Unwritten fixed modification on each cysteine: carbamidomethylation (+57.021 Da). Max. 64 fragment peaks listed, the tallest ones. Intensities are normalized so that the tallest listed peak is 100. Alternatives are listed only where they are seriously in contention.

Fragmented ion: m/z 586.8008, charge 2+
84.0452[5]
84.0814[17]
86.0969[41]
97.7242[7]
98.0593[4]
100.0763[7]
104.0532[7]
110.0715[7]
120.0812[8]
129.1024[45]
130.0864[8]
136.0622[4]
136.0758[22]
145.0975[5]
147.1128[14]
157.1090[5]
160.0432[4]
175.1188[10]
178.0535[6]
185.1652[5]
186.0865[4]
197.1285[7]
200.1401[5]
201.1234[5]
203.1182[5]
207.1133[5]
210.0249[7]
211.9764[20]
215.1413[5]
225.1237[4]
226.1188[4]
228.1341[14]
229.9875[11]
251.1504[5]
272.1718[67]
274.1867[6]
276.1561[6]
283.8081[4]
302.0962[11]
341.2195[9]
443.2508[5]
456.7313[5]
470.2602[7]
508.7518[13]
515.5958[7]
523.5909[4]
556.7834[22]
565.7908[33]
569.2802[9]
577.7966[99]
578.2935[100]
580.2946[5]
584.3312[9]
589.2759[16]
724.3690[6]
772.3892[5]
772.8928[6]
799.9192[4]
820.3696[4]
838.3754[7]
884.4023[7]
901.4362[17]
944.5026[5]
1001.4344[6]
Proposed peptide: RGRVDGMEPR (prob. 0.99)
Mods: none
Formula: C46H81N19O15S
Theoretical neutral mass: 1171.5880 Da
Mass error: -0.8 ppm
Bonds covered: 5 of 9
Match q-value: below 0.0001
Neutral mass: 1171.587 Da
Residues whose order the peaks leave open: G2-D5, G6-M7
Identified fragments:
- E-H2O immonium, 84.0452
- M immonium, 104.0532
- y1-H2O, 157.1090
- y1, 175.1188
- y2, 272.1718
- y9²⁺, 508.7518
- p-H2O²⁺, 577.7966
- p-NH3²⁺, 578.2935
- b5, 584.3312
- y5, 589.2759
- b7, 772.3892
- b8-NH3, 884.4023
- b8, 901.4362

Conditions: Biological source: Staphylococcus aureus. Recorded for this sample: material: cytoplasmic proteins; method: label-free nanoLC-MS/MS. The protein sample was treated with trypsin for digestion.